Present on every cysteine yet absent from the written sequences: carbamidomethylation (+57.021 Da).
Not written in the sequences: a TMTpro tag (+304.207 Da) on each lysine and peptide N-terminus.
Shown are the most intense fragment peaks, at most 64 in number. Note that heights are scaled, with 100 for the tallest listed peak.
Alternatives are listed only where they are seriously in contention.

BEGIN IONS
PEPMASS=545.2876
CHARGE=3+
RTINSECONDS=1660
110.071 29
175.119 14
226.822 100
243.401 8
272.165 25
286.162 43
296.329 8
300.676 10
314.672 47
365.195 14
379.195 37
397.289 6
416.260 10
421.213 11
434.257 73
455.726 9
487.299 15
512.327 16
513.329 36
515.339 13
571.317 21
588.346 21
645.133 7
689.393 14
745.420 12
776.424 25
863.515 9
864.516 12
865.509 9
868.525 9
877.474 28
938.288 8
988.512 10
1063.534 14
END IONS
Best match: EHGETSTTAQIR
Certainty: 0.99
PTMs: only the fixed ones
Formula: C61[13C]7H113N19[15N]2O25
Mass error: +1.1 ppm
Bonds covered: 10 of 11
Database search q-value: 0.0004
Neutral mass: 1632.841 Da
Order not shown by the fragments: Q10-I11
What each peak is: 175.12: y1 | 416.26: y3 | 487.30: y4 | 588.35: y5 | 689.39: y6 | 776.42: y7 | 877.47: y8 | 1063.53: y10 | 434.26: b1 | 571.32: b2 | 286.16: b2^2+ | 314.67: b3^2+ | 379.20: b4^2+ | 988.51: y9-18 | 110.07: Imm-H

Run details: The digest was prepared with trypsin. Instrument: Orbitrap Fusion Lumos.